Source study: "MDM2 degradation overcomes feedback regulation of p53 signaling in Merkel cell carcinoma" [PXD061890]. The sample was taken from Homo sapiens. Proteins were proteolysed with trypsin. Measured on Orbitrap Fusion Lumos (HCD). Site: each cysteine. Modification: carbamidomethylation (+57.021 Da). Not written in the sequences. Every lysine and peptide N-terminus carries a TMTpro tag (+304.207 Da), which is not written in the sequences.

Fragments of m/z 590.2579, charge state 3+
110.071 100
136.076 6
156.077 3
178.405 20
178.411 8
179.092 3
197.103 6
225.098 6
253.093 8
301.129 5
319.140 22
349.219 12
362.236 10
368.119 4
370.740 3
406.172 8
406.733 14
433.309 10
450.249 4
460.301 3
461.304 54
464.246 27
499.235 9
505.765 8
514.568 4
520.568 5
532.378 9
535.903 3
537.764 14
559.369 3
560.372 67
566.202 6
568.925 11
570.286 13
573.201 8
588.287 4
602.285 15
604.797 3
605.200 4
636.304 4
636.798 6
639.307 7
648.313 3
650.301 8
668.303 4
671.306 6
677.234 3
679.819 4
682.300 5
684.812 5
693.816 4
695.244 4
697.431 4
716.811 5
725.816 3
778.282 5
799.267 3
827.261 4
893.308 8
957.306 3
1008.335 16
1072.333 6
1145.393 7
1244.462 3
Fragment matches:
imm. H	110.071
imm. Y	136.076
internal-SH-CO	197.103
internal-SH	225.098
internal-HD	253.093
y2-H2O+	301.129
y2+	319.140
b4++	349.219
b1+	362.236
internal-HDD	368.119
y3+	406.172
b5++	406.733
a2+	433.309
b2+	461.304
b6++	464.246
a3+	532.378
b7++	537.764
b3+	560.372
y4+	566.202
prec-CH4SO+++	568.925
y9-CH4SO++	573.201
b8++	602.285
y9++	605.200
y5-H2O+	677.234
b9++	682.300
y5+	695.244
b4+	697.431
b10-H2O++	716.811
b10++	725.816
y6-CH4SO+	778.282
y7-CH4SO+	893.308
y7+	957.306
y8-CH4SO+	1008.335
y8+	1072.333
y9-CH4SO+	1145.393
y10-CH4SO+	1244.462
Peptide call: GVVHDDM[Oxidation]ECSHY
Assignment confidence: 99%
Lower-ranked matches: none close
Mods: oxidation on M7
Elemental formula: C67[13C]7H110N18[15N]2O26S2
Share of listed intensity explained: 77%
Bonds covered: 10 of 11
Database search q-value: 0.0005
Neutral mass: 1767.752 Da
Stretches of unproven order: H11-Y12